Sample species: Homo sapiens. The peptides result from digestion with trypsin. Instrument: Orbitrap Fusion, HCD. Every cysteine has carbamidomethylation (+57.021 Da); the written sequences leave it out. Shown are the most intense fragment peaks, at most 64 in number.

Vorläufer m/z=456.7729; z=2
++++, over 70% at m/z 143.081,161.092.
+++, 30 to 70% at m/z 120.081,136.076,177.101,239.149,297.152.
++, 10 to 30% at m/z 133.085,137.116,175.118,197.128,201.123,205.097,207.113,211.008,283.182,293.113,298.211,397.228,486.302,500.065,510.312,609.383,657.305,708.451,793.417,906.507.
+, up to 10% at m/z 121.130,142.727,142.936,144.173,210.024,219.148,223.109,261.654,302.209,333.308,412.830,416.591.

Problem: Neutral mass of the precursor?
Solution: M = (m/z − 1.00728) × 2 = 911.531 Da.

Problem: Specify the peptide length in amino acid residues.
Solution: It contains 8 residues.

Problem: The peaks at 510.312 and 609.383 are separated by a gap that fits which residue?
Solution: Difference 99.071, in line with valine (V) (residue mass 99.068).

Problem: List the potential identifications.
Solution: GFVVINQK[Label:13C(6)15N(2)]
How sure: confident

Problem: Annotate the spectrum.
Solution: 120.081 is Imm-F, 137.116 is y1-H2O, 177.101 is a2, 205.097 is b2, 283.182 is y2, 397.228 is y3, 510.312 is y4, 609.383 is y5, 708.451 is y6

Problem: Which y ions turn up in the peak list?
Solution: y2, y3, y4, y5 and y6.